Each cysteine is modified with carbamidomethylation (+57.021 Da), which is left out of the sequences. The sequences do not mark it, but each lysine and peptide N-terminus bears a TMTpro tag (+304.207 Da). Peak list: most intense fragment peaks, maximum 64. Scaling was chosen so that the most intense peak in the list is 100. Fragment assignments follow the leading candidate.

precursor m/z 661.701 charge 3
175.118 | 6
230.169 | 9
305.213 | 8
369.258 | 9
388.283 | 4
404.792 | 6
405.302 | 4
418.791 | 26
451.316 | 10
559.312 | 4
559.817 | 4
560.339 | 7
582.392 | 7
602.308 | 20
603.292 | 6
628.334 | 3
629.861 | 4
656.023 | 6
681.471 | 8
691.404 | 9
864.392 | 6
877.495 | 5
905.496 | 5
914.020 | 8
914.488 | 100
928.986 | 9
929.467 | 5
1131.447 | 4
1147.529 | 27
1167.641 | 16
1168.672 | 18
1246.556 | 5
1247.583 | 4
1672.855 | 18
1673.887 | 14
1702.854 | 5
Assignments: 175.118 y1 +R; 602.308 y5; 864.392 y7 +FD; 1147.529 y9 +PW; 369.258 b1^2 +K; 418.791 b2^2 +V; 691.404 b6^2; 656.023 precursor-NH3^3; 305.213 whole tag
Call: KVPWFDQQNGR - 99%
Share of listed intensity explained: 28%
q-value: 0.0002
Taxon: Homo sapiens
Stretches of unproven order: P3-W4, F5-D6, Q7-G10

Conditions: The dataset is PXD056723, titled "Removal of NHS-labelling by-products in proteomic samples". Organisms in this study: Homo sapiens and Bos taurus. Conditions of this sample: strain: Expi293; material: cell line tryptic peptides; treatment: Tris quench. Proteins were subjected to digestion with trypsin. Fragmentation: HCD; instrument: Orbitrap Ascend.